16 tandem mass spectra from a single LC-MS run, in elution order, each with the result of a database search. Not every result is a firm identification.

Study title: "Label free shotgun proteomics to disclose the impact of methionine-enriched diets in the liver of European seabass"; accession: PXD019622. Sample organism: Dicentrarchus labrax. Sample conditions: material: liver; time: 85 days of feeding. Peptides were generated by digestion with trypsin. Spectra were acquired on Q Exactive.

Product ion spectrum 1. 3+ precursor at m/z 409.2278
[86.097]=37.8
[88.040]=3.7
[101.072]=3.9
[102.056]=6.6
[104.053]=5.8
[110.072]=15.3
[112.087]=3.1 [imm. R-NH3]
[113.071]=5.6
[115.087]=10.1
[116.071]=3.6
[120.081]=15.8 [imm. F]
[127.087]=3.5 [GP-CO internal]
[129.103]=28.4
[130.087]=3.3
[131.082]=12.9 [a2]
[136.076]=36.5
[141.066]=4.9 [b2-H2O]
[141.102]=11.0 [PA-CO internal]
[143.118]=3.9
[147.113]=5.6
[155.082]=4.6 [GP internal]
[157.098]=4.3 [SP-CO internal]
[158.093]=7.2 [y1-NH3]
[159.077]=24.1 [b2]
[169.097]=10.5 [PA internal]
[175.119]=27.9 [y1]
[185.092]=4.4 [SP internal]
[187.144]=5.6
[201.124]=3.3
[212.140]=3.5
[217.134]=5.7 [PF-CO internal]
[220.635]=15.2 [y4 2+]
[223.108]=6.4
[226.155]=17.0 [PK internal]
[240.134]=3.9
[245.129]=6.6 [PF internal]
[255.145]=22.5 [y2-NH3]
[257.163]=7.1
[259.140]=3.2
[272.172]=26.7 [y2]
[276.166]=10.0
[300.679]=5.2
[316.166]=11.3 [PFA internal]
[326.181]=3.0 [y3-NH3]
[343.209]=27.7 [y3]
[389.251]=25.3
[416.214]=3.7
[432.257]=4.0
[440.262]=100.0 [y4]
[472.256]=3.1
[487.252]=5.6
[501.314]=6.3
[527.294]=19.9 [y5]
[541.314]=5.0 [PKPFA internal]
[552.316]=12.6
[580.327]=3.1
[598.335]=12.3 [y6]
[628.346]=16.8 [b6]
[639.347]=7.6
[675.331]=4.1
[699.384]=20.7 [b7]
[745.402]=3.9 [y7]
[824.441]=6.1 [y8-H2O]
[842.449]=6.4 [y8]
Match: TGPKPFASPAPR
Match probability: 0.99
Precursor mass error: +0.1 ppm
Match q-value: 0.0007
Residues the ladder does not order: T1-G2, P3-K4

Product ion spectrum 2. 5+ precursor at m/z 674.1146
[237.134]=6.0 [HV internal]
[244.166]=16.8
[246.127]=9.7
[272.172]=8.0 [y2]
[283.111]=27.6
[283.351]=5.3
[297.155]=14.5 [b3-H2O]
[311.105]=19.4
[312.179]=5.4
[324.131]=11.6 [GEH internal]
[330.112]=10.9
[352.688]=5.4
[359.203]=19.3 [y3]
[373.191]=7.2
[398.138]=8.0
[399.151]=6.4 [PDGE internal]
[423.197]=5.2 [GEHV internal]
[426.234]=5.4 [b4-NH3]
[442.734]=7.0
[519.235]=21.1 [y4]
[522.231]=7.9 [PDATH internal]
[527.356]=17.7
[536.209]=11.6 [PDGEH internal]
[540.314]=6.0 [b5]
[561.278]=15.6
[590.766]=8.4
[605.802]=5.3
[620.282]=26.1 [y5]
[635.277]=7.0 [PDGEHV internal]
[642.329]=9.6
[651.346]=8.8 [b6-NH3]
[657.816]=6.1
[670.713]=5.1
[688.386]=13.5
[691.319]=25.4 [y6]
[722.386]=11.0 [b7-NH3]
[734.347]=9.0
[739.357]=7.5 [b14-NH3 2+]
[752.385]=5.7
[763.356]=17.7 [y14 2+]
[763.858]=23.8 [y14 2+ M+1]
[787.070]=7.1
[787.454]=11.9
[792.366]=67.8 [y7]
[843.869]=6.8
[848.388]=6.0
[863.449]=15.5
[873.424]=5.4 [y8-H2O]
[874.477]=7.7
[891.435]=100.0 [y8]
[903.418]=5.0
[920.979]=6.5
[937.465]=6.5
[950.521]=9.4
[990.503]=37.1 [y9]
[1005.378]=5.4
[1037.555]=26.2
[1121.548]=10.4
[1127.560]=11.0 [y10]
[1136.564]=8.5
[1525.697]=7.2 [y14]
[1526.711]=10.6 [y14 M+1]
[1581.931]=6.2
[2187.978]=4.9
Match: QVSKPQAPDATHFSWC(cam)PDGEHVVTATC(cam)SPR as its M+1 isotope
Match probability: 0.90
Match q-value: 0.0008
Residues the ladder does not order: Q1-P5, Q6-C16, P17-E20, P29-R30

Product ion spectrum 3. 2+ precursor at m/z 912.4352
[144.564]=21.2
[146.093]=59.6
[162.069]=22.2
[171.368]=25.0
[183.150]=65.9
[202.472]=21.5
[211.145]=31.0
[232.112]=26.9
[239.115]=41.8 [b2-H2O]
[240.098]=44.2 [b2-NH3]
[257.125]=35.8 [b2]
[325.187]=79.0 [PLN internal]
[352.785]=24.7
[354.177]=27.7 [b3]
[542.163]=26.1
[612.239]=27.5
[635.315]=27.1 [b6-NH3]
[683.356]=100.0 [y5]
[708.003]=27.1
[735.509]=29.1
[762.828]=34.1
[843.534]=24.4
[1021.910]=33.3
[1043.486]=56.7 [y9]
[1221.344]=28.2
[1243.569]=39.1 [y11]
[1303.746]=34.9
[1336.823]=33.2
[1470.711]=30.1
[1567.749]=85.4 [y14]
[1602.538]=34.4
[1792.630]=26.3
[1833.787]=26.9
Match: QQPLNAEGSTN(deam)TMLYR
Match probability: 0.90
Precursor mass error: +2.1 ppm
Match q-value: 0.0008
Residues the ladder does not order: L4-N5, A6-E7, G8-N11, T12-R16

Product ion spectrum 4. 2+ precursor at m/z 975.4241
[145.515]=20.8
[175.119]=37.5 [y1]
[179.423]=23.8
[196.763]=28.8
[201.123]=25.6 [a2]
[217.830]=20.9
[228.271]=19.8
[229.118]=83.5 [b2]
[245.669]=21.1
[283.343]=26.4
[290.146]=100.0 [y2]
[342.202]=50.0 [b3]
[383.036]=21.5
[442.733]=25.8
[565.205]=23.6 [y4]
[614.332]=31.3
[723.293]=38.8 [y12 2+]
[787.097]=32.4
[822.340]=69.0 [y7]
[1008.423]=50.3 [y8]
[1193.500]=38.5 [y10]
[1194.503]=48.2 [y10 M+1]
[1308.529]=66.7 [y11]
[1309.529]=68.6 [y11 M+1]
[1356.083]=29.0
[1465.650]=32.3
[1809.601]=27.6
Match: VELYHN(deam)GQWGTVC(cam)DDR
Match probability: 0.98
Precursor mass error: -1.9 ppm
Residues the ladder does not order: V1-E2, G7-Q8, G10-V12, C13-D14

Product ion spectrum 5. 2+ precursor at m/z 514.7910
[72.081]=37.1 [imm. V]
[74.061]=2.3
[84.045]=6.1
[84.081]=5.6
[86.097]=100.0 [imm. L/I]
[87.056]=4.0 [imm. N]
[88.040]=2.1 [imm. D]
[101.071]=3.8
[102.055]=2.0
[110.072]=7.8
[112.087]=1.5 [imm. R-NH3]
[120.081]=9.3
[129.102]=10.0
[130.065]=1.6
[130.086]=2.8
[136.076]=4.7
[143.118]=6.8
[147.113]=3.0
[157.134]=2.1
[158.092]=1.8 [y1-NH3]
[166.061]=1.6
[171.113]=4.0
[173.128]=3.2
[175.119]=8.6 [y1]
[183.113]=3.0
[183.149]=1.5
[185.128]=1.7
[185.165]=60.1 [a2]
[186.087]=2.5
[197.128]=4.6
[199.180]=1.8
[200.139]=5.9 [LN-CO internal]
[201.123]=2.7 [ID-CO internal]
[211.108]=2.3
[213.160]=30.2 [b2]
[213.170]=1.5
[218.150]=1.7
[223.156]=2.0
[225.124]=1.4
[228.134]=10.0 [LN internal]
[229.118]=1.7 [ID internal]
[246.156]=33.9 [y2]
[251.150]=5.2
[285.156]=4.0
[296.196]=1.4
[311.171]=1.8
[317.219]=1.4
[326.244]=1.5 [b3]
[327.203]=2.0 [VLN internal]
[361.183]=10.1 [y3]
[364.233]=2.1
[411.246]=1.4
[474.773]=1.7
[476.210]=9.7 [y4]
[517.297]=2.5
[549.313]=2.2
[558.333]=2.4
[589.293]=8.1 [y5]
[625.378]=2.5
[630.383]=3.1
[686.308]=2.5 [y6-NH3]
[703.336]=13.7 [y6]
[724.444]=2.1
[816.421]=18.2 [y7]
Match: LVLNIDN(deam)AR
Match probability: 0.99
Precursor mass error: +1.2 ppm
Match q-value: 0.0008
Residues the ladder does not order: L1-V2

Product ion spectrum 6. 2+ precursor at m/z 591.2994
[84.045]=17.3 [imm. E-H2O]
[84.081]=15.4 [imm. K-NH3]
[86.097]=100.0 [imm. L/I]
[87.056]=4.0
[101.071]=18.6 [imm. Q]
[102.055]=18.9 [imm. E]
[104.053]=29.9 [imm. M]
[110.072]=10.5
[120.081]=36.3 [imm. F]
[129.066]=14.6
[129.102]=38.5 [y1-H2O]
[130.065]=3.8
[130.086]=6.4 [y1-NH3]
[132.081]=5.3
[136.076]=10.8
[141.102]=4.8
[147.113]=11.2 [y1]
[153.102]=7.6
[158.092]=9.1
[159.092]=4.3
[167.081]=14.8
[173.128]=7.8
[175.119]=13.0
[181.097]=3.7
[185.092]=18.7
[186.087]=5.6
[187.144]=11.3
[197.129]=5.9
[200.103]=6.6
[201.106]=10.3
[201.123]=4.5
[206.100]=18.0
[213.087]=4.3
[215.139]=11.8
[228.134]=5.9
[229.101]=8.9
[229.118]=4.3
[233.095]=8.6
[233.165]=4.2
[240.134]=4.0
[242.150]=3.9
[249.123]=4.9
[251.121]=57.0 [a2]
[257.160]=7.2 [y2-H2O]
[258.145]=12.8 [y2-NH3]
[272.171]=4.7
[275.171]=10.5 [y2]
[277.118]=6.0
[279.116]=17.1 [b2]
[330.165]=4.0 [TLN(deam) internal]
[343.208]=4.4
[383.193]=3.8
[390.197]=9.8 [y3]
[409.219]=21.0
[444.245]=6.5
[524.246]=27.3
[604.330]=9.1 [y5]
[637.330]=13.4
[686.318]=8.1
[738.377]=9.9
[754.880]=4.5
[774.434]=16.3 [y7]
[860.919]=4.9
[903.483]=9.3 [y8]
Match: MFEGLTLN(deam)QK
Match probability: 0.99
Precursor mass error: +3.8 ppm
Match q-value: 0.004
Residues the ladder does not order: M1-F2, G4-L5, T6-L7

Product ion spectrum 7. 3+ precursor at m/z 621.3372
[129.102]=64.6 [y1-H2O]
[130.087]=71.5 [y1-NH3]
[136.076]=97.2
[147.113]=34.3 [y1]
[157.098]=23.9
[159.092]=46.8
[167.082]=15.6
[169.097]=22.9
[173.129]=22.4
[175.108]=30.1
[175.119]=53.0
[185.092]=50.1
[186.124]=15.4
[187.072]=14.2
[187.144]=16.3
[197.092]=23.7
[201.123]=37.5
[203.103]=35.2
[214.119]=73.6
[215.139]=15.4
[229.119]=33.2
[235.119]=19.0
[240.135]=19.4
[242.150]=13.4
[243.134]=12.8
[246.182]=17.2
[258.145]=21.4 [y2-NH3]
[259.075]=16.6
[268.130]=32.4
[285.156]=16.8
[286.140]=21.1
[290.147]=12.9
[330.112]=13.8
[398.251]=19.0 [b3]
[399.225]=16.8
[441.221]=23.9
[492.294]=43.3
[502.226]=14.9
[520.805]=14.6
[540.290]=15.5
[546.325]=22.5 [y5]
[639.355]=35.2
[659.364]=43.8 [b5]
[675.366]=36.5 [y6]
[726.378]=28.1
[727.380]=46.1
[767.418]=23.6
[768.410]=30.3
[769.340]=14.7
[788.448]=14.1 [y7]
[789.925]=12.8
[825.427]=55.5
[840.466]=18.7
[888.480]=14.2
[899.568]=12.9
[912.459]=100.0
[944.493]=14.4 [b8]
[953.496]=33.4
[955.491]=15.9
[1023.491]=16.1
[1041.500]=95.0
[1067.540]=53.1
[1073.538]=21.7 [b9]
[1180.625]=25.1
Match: RLQFNLDGELETGIQK as its M+1 isotope
Match probability: 0.90
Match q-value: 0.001
Residues the ladder does not order: R1-Q3, F4-N5, L6-G8, T12-Q15

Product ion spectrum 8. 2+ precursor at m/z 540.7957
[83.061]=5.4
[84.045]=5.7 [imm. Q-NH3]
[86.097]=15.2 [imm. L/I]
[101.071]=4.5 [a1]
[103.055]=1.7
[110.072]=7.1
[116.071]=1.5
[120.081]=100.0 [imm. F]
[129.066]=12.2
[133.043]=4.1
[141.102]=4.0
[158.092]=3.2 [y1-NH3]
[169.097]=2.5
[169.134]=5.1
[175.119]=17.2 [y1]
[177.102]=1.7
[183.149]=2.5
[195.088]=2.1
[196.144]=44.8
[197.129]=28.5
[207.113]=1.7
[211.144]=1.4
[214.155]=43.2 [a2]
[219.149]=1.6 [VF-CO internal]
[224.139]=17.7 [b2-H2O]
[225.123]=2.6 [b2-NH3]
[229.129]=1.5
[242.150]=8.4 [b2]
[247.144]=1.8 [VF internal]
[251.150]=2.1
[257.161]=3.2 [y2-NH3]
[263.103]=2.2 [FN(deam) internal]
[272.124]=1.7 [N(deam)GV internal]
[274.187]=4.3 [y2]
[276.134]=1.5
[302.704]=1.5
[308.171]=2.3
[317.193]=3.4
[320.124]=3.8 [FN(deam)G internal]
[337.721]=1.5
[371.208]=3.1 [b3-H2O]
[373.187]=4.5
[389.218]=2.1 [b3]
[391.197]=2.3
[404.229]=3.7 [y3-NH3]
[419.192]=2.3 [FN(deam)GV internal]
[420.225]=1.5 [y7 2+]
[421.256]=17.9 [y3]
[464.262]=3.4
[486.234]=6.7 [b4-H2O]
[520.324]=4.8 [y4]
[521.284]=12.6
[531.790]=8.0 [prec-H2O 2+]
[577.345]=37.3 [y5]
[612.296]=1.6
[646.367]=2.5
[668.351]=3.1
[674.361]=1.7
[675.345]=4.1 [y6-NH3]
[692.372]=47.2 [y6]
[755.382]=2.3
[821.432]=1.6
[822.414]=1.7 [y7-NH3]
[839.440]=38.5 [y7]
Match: QIFN(deam)GVFVR
Match probability: 0.99
Precursor mass error: +0.4 ppm
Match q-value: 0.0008
Residues the ladder does not order: Q1-I2

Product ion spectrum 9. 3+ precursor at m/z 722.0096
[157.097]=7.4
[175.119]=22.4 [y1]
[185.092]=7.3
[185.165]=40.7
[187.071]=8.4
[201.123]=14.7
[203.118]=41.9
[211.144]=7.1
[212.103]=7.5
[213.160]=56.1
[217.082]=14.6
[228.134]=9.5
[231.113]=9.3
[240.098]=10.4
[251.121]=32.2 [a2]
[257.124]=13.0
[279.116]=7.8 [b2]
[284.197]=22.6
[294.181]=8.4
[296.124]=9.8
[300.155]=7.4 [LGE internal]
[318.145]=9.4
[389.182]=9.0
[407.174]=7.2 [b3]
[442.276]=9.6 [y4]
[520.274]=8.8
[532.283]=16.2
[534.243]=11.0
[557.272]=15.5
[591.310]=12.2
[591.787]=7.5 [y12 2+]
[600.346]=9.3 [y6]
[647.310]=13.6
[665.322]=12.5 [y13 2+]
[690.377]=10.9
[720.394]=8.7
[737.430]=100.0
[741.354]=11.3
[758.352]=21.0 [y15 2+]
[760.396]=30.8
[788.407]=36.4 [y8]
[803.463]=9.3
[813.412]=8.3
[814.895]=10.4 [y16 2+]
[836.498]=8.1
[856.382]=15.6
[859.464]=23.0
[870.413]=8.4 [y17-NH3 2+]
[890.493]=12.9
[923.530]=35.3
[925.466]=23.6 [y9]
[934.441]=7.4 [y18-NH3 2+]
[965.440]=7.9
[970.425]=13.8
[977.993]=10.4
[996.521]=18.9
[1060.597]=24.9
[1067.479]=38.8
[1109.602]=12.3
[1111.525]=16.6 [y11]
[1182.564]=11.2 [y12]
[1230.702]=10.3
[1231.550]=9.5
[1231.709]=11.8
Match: FMQQLGEFAGEHGMSAGPLR as its M+1 isotope
Match probability: 0.99
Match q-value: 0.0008
Residues the ladder does not order: F1-M2, G6-E7, G10-E11, G13-M14, S15-A16, G17-L19

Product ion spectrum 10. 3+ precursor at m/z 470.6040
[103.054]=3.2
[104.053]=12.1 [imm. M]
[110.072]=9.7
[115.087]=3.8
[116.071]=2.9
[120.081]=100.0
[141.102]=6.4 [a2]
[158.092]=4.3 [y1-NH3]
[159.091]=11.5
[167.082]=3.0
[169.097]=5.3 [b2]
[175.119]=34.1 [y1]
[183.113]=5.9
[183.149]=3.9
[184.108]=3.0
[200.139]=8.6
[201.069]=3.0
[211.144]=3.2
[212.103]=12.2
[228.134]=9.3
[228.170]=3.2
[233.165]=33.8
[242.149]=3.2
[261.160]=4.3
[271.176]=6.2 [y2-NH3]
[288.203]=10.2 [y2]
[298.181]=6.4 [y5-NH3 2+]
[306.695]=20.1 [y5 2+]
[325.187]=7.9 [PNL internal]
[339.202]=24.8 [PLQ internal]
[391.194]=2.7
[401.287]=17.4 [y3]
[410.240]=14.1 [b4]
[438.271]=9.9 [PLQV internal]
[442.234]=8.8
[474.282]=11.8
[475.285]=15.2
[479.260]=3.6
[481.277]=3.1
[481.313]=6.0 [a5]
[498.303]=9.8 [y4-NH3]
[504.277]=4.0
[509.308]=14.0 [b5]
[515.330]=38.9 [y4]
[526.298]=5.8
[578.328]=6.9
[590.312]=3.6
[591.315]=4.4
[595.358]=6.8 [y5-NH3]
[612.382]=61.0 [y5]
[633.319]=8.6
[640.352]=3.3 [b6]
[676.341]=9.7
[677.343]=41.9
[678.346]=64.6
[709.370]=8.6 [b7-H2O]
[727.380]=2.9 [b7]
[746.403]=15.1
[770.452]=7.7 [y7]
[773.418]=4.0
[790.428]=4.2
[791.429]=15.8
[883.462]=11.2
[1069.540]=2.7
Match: APLQVMSAPNLLR
Match probability: 0.99
Precursor mass error: +2.9 ppm
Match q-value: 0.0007
Residues the ladder does not order: A1-P2, L3-Q4

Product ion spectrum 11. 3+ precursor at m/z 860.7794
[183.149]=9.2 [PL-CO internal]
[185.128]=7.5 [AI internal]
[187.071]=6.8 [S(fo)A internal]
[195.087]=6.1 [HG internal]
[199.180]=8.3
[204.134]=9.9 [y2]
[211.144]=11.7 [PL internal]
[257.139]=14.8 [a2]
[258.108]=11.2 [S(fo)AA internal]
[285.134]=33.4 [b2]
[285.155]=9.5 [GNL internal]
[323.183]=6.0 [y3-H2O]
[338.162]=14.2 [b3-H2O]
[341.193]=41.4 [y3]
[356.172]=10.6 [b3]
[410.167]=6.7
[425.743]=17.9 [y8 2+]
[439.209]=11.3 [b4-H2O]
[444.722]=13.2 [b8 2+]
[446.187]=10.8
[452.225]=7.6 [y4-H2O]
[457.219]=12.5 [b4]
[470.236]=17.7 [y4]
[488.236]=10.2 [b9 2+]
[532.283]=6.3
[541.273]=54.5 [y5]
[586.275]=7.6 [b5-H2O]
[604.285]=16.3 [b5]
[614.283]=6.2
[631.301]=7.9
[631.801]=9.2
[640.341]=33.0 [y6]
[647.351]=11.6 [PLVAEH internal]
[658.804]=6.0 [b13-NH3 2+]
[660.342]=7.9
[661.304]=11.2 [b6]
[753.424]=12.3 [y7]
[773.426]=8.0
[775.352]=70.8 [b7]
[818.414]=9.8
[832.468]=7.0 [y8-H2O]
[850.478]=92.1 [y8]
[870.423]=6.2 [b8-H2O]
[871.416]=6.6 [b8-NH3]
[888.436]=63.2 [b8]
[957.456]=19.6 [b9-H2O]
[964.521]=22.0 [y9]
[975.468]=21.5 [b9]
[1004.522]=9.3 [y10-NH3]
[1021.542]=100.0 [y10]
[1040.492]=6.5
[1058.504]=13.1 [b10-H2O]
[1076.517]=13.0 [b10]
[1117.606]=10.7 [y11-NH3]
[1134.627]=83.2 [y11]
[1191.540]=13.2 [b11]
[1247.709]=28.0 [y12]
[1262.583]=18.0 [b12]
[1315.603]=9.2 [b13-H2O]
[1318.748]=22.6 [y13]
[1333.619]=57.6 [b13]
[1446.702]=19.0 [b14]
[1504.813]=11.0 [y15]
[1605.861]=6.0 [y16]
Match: HFATFGNLSTS(fo)AAILGNPLVAEHGK
Match probability: 0.90
Precursor mass error: +1.2 ppm
Residues the ladder does not order: H1-F2, G24-K25

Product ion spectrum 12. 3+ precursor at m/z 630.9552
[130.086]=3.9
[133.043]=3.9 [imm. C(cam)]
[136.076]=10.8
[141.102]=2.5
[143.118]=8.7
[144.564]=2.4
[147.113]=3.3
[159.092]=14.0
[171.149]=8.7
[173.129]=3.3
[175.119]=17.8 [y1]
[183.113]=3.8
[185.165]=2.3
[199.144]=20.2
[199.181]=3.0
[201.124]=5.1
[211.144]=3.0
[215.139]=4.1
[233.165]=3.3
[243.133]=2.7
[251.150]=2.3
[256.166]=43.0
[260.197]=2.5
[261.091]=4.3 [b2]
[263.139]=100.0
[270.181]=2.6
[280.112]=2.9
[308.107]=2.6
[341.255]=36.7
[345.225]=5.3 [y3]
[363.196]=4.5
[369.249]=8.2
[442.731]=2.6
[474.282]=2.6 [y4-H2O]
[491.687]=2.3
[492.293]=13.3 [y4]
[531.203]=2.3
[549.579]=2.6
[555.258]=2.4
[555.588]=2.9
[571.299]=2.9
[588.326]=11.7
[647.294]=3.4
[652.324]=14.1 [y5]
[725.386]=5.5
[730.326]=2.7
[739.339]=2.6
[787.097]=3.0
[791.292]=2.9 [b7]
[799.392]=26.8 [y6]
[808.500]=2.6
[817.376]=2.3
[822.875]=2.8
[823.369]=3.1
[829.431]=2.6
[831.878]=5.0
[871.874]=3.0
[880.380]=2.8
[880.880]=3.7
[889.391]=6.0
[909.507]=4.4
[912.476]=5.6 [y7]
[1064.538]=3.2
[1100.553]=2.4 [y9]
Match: MEGNTEESTLFC(cam)FAVR
Match probability: 0.90
Precursor mass error: +7.9 ppm
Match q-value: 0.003
Residues the ladder does not order: M1-E2, G3-E7, S8-T9, A14-V15

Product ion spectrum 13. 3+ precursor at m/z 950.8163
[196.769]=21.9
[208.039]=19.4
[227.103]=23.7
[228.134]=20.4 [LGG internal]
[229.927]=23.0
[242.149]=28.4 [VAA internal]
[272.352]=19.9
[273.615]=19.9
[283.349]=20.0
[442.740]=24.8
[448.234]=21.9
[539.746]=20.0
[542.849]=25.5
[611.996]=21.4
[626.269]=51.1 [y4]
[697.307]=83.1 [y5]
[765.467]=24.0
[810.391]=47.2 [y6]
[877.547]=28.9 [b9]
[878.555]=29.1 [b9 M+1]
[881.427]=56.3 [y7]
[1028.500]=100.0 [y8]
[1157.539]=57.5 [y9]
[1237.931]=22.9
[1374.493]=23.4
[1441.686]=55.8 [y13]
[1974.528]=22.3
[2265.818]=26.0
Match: SPKPIVAAIN(deam)GSC(cam)LGGGLEFAIAC(cam)QYR
Match probability: 0.80
Not ruled out: SPKPIVAAINGSC(cam)LGGGLEFAIAC(cam)QYR as its M+1 isotope, 0.05
Either deamidation, or the instrument picked a heavier isotope.

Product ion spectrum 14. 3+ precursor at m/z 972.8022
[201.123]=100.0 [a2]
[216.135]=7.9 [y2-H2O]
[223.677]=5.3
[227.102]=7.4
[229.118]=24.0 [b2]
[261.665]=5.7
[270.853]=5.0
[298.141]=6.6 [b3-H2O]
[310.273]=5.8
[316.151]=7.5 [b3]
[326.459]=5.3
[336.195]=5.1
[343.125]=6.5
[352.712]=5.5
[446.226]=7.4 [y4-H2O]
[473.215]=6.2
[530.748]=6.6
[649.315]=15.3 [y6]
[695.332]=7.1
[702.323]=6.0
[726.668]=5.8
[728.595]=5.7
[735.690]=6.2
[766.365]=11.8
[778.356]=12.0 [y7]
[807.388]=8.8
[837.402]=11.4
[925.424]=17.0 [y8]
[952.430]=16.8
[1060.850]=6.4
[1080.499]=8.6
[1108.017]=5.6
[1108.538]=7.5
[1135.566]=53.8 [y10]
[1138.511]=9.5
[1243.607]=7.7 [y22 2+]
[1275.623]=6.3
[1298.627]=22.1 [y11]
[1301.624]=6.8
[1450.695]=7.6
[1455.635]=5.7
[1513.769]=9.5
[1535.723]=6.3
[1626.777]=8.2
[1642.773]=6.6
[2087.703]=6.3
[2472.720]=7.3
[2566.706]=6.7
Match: DLSNGTLSWAEVESKYPIFEGQETSK as its M+1 isotope
Match probability: 0.50
Not ruled out: DLSN(deam)GTLSWAEVESKYPIFEGQETSK, 0.40
Either deamidation, or the instrument picked a heavier isotope.

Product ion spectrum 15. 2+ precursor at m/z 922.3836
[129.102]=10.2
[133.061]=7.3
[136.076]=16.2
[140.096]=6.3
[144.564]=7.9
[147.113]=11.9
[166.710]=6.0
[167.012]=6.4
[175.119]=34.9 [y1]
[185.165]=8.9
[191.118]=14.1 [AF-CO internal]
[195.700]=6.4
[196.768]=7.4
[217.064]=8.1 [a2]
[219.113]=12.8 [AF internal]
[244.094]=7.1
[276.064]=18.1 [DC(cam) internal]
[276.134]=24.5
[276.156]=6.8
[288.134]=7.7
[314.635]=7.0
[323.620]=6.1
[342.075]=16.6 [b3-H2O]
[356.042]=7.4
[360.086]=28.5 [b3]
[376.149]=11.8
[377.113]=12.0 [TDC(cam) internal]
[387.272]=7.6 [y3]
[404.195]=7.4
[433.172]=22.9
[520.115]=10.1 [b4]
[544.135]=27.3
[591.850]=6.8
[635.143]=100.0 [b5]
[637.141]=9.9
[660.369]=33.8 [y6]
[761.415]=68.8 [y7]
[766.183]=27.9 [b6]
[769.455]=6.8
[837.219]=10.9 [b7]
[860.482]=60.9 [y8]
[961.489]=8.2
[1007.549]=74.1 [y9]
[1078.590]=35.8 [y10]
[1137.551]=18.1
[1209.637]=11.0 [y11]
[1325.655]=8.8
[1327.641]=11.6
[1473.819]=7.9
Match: C(pyrocam)TDC(cam)DMAFVTSGELVR
Match probability: 0.70
Not ruled out: anything else, 0.30

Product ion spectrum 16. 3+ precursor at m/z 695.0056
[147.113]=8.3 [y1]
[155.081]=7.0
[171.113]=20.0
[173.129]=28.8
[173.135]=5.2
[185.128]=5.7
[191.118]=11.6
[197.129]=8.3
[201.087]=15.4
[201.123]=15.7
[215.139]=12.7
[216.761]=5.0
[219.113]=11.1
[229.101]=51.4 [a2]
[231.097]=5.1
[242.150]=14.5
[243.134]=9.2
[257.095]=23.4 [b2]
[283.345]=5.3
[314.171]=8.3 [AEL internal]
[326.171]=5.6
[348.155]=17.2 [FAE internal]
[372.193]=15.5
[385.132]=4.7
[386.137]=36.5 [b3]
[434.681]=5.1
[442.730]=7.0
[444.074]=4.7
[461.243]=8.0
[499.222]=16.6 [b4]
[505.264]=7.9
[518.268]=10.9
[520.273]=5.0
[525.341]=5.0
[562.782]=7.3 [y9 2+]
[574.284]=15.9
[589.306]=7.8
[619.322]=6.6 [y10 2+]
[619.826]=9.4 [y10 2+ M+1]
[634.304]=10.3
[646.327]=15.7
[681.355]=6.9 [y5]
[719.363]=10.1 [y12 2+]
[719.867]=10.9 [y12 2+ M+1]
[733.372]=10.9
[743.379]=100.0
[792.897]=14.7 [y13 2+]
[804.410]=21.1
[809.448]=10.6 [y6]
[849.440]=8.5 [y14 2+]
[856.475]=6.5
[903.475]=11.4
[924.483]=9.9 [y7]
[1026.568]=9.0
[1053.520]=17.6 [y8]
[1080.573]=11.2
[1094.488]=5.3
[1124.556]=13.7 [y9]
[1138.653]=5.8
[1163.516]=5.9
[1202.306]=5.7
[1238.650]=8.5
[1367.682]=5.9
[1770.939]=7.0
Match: C(pyrocam)LELFAELAEDKENYKK
Match probability: 0.75
Not ruled out: anything else, 0.25